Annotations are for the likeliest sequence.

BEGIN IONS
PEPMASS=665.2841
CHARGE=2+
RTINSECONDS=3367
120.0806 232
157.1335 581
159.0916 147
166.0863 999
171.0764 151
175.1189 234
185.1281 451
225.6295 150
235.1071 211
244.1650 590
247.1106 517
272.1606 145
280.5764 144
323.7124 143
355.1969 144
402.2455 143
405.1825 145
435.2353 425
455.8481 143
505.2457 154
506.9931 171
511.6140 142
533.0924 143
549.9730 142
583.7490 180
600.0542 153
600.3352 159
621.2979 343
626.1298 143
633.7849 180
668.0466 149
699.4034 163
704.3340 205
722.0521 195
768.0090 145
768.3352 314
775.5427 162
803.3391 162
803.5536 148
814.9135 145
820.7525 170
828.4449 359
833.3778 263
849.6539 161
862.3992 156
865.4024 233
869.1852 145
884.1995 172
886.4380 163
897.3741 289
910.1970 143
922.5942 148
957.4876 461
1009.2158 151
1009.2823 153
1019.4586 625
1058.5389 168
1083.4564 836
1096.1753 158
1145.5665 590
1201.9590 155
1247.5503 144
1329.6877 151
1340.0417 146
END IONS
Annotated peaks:
y1+: 175.12
y3+: 435.24
y5+: 621.30
y6+: 768.34
y7+: 897.37
y8+: 1083.46
b2+: 247.11
y6-CH4SO+: 704.33
y7-CH4SO+: 833.38
y8-CH4SO+: 1019.46
immonium W: 159.09
Proposed peptide: VM(ox)WEM(ox)GEPYR 0.99
Mods: oxidation on M2 and oxidation on M5 | Elemental formula: C58H84N14O18S2 | Monoisotopic mass: 1328.5529 Da | Measured neutral mass: 1328.554 Da | Stretches of unproven order: V1-M2, G6-E7, P8-Y9

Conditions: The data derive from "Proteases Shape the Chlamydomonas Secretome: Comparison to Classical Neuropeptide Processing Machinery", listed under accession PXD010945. Sampled organism(s): Chlamydomonas reinhardtii. Sample conditions: material: soluble secretome of mating gametes; extract: SDS-PAGE gel slice, tryptic digest. Digestion: trypsin. Run on Orbitrap Fusion.